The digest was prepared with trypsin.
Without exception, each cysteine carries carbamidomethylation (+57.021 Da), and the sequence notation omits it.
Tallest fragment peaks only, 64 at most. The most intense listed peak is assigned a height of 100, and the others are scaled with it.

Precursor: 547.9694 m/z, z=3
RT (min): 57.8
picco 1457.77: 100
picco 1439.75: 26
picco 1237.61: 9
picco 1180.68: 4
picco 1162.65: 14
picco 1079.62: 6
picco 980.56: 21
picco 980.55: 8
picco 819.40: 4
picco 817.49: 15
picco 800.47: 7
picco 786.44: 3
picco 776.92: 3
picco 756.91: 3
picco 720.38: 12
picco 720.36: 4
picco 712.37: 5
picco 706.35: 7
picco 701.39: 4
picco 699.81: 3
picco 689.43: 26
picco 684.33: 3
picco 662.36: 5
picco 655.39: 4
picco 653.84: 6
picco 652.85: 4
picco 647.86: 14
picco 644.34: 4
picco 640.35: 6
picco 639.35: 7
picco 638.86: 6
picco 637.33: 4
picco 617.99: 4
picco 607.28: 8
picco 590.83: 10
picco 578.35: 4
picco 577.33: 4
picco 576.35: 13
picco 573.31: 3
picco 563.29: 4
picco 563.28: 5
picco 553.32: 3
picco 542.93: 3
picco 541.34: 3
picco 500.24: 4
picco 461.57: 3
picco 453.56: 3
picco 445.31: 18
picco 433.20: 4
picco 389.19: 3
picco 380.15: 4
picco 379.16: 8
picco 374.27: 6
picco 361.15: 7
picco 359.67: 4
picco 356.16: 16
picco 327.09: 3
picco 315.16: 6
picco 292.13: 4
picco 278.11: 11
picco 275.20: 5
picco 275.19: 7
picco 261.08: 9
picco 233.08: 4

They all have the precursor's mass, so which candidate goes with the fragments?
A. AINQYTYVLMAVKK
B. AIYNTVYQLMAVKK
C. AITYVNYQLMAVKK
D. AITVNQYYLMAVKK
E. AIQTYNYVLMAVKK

B fits best. The number of matched b and y ions is 4 for A, 12 for B, 7 for C, 4 for D and 4 for E.

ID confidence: 0.99
Annotated peaks:
* 275.20 = y2
* 292.13 = internal YQ
* 361.15 = internal YNT-H2O
* 374.27 = y3
* 379.16 = internal YNT
* 445.31 = y4
* 563.28 = b5
* 576.35 = y5
* 590.83 = y10++
* 638.86 = y11-H2O++
* 639.35 = y11-NH3++
* 644.34 = b6-H2O
* 647.86 = y11++
* 662.36 = b6
* 689.43 = y6
* 720.38 = y12-H2O++
* 776.92 = y13-H2O++
* 800.47 = y7-NH3
* 817.49 = y7
* 980.56 = y8
* 1079.62 = y9
* 1162.65 = y10-H2O
* 1180.68 = y10
* 1439.75 = y12-H2O
* 1457.77 = y12